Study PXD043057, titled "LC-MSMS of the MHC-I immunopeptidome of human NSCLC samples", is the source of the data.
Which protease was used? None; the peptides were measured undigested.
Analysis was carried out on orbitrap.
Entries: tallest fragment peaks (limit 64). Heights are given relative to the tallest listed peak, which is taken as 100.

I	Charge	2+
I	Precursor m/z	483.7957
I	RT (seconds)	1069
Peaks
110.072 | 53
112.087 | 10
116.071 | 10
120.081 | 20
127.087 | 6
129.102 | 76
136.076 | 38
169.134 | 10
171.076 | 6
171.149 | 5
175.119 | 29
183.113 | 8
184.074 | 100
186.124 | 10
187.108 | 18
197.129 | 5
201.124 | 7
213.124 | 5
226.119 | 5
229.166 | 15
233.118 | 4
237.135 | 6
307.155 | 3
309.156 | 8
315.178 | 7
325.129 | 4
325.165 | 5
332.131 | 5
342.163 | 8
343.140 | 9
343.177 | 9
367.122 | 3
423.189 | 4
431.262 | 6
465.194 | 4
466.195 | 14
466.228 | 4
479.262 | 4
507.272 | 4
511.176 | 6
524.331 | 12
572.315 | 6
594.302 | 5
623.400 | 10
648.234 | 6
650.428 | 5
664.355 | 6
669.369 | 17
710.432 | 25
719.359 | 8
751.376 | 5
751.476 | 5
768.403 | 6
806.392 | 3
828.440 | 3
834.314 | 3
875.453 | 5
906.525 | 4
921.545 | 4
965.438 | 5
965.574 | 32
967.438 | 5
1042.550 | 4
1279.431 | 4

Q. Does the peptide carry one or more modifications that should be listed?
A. None to report.

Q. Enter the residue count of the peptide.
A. 9 residues long.

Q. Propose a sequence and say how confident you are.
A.
1. AGKSVHVLR: 98%

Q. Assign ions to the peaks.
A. 175.119 = y1; 524.331 = y4; 623.400 = y5; 710.432 = y6; 229.166 = a3; 110.072 = imm(H); 112.087 = imm(R-NH3)

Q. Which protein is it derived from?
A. Chloride channel CLIC-like protein 1 (CLCC1, Q96S66), residues 353 to 361.

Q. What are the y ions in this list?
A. y1, y4, y5 and y6.